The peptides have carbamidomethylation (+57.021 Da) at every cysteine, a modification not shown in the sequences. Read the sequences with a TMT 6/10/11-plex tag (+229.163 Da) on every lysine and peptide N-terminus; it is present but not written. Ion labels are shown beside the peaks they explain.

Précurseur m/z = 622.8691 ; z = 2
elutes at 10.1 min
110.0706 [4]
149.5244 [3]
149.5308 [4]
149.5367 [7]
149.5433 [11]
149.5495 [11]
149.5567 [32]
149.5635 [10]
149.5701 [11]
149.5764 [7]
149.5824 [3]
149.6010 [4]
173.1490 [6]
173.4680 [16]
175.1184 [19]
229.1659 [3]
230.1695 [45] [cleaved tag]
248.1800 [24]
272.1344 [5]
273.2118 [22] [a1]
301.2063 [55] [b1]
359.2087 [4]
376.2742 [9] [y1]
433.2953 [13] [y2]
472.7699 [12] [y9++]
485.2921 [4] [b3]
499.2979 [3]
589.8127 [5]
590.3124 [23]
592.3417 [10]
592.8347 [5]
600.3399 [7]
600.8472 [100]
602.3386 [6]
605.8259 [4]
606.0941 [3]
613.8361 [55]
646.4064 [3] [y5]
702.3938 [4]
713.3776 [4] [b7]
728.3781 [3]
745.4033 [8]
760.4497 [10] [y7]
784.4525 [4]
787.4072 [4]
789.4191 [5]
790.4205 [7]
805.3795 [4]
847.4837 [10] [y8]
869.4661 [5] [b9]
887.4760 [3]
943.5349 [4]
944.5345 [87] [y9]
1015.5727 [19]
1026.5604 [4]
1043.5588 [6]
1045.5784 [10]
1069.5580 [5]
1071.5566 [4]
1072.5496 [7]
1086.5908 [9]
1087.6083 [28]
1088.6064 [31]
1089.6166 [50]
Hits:
1) APSGGGGVGK 0.99
Modifications: only the fixed ones
Theoretical neutral mass: 1243.7290 Da
Share of listed intensity explained: 31%
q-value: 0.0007
Protein: Signal recognition particle subunit SRP72 (CTHT_0028810, G0S7U1)
Stretches of unproven order: none

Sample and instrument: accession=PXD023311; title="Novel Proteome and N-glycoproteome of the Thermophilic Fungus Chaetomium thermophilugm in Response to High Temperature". Biological source: Thermochaetoides thermophila. Digestion enzyme: trypsin. Instrument: Q Exactive Plus, HCD.